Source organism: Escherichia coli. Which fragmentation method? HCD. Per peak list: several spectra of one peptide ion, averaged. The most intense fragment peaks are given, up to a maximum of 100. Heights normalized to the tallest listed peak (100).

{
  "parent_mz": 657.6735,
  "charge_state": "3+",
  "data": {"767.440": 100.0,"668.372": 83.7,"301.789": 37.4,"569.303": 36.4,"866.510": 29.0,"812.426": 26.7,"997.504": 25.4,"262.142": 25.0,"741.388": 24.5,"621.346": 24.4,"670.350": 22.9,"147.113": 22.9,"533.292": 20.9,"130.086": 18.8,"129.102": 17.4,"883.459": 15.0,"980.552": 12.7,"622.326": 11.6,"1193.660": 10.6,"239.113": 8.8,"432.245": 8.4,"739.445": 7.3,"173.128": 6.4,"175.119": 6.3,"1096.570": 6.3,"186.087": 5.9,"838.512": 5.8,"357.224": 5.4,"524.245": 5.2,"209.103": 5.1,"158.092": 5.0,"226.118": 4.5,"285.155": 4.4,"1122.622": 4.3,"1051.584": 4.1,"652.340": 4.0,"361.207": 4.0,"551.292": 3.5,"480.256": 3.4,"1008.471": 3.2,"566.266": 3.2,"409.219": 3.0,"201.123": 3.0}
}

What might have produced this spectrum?
#1 S[Phospho]IRPDIIVNAAAHTAVDK [0.99]

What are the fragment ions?
y1-H2O 129.10, y1-NH3 130.09, y1 147.11, y2 262.14, internal-VNA 285.16, y3 361.21, internal-HTAV 409.22, y4 432.25, y5 533.29, b5-H3PO4 551.29, y6-H2O 652.34, y6 670.35, y7 741.39, y8 812.43, y9 883.46, y10 997.50, y11 1096.57

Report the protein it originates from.
dTDP-4-dehydrorhamnose reductase (rfbD, P37760), residues 52 to 69.